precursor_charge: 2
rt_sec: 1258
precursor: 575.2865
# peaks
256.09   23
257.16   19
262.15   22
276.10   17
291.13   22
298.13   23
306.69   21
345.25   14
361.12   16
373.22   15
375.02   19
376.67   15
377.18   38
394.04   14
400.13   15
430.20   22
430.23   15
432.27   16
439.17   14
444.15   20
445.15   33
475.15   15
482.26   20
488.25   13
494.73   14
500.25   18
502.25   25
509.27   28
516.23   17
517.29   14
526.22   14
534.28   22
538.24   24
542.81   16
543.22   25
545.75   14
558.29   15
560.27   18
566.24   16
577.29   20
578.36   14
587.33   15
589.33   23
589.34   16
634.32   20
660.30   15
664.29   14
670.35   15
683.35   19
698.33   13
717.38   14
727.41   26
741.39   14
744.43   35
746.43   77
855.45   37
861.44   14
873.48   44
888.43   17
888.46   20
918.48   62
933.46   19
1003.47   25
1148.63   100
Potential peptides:
  EM[Oxidation]QGVVIDSR - 0.95
Monoisotopic mass: 1148.5496 Da; Matched intensity: 18%; Backbone bonds with an ion: 5 of 9; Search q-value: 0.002; Protein: ABC transporter, periplasmic substrate-binding protein (BruAb1_1026, Q57DA8); Organism: Brucella abortus; Neutral mass: 1148.558 Da
Labelled peaks: {"y2": 262.15, "y3": 377.18, "b4-18": 444.15, "y9-17^2+": 502.25, "b5-18": 543.22, "y5": 589.33, "b6": 660.30, "y7-18": 727.41, "y8": 873.48, "y9-17": 1003.47}

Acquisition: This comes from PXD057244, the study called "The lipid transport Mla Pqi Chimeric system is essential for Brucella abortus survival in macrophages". organism=Brucella abortus. Conditions of this sample: material: cell lysate; extract: Strep-tag affinity pull-down of MpcA (MagStrep XT beads). Digest: trypsin. MS used: timsTOF Pro.